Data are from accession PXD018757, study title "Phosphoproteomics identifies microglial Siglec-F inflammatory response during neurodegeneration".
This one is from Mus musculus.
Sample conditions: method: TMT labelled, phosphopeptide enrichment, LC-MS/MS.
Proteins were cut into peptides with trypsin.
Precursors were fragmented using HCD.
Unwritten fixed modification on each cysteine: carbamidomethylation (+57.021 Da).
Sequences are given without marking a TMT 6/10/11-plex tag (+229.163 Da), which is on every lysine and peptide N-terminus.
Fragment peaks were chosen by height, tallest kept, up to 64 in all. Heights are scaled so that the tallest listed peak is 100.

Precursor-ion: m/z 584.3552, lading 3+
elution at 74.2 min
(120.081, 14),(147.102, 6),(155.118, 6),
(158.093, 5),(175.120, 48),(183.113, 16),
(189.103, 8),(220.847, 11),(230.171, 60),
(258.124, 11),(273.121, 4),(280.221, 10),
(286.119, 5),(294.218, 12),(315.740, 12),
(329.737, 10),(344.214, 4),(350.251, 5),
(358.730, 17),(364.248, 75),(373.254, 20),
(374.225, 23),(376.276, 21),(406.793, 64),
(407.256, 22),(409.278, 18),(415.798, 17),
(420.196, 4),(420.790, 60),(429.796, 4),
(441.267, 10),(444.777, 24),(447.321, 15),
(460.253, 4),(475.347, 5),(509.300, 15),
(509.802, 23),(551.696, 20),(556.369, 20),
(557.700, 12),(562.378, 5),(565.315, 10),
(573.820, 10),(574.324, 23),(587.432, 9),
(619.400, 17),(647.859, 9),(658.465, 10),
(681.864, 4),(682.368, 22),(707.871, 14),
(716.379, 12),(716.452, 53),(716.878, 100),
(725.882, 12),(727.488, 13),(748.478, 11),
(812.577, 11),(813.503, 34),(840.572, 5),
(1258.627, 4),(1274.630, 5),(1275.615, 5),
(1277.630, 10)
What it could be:
#1 KAS(ph)LPPGSVK - 0.99
Molecular formula: C68[13C]12H139N15[15N]3O22P
Bonds covered: 8 of 9
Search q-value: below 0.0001
From protein: Dedicator of cytokinesis protein 3 (Dock3, Q8CIQ7)
Protein positions: 2003-2012
Organism: Mus musculus
Neutral mass: 1750.044 Da
Marked peaks: 376.276 y1, 475.347 y2, 562.378 y3, 619.400 y4, 716.452 y5, 358.730 y5 2+, 813.503 y6, 407.256 y6 2+, 587.432 b1, 294.218 b1 2+, 658.465 b2, 329.737 b2 2+, 727.488 b3-H3PO4, 364.248 b3-H3PO4 2+, 840.572 b4-H3PO4, 420.790 b4-H3PO4 2+, 509.300 b5-H2O 2+, 551.696 prec-H3PO4 3+, 230.171 whole tag